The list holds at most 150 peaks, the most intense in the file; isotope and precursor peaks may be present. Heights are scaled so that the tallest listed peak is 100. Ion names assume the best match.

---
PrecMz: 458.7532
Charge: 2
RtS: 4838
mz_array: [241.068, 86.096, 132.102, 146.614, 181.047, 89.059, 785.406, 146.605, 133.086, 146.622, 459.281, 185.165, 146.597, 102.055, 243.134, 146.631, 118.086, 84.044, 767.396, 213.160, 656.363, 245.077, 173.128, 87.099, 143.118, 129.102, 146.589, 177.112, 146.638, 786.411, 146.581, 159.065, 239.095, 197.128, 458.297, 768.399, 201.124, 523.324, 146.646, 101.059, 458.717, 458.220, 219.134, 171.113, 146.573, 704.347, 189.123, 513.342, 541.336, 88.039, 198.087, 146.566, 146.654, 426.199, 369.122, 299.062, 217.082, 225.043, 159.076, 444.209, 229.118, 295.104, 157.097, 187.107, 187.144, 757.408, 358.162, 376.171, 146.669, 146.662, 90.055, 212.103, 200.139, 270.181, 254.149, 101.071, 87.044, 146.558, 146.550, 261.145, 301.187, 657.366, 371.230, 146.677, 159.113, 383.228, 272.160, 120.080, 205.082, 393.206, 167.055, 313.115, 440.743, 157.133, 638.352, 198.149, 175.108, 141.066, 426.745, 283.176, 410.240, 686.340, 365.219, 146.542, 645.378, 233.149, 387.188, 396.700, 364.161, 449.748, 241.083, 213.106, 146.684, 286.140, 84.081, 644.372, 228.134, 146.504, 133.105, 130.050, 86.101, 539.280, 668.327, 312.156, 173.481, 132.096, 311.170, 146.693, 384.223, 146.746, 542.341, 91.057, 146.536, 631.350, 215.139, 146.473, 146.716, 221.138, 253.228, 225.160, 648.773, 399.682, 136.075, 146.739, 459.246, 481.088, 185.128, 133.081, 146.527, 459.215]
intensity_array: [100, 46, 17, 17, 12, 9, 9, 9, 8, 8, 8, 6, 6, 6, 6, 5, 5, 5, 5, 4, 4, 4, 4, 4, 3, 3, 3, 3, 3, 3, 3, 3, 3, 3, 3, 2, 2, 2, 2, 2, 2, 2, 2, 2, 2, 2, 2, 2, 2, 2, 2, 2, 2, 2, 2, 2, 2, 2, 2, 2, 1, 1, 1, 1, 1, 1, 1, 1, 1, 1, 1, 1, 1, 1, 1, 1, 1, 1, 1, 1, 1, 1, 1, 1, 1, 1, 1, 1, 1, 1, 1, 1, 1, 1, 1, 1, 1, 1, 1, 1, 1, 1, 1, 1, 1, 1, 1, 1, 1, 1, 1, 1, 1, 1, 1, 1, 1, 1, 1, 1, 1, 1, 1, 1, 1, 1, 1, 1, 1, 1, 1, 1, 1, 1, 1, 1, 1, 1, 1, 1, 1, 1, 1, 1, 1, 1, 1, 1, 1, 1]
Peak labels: 132.10 (y1+ +L) | 261.15 (y2+ +E) | 376.17 (y3+ +D) | 704.35 (y7+) | 213.16 (b2+ +VL) | 270.18 (b3+ +G) | 371.23 (b4+ +T) | 541.34 (b6+ +GL) | 656.36 (b7+ +D) | 785.41 (b8+ +E) | 243.13 (y2-H2O+) | 358.16 (y3-H2O+) | 686.34 (y7-H2O+) | 410.24 (b5-H2O+) | 523.32 (b6-H2O+) | 638.35 (b7-H2O+) | 767.40 (b8-H2O+) | 185.17 (a2+) | 513.34 (a6+) | 757.41 (a8+) | 449.75 (p-H2O++) | 254.15 (internal LGT-H2O) | 272.16 (internal LGT) | 286.14 (internal GLD) | 387.19 (internal TGLD) | 84.04 (imm. E-H2O) | 86.10 (imm. L/I) | 88.04 (imm. D) | 102.06 (imm. E) | 87.10 (imm. L/I isotope) | 133.11 (y1+ isotope) | 542.34 (b6+ isotope) | 657.37 (b7+ isotope) | 768.40 (b8-H2O+ isotope) | 786.41 (b8+ isotope)
Best candidate: VLGTGLDEL, probability 0.99
Chemical formula: C40H69N9O15; Monoisotopic mass: 915.4913 Da; Bonds covered: 6 of 8; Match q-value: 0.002; Protein's organism: Homo sapiens; Precursor neutral mass: 915.492 Da; Order taken from the database: V1-L2, G5-L6

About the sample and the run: The biological source of the sample is Homo sapiens. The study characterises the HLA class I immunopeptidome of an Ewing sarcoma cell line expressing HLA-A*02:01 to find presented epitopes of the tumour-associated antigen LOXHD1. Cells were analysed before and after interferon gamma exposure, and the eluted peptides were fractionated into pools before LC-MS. Recorded for this sample: run type: fraction series; strain: SK-N-MC expressing HLA-A*02:01; material: cells; health: Ewing sarcoma; treatment: interferon gamma; dose: 100 IU/mL; time: 24 h; extract: HLA class I peptides (bb7.2 immunoprecipitation); fraction: 2. No protease was used to prepare these peptides. Spectra from Orbitrap Fusion, fragmentation method HCD.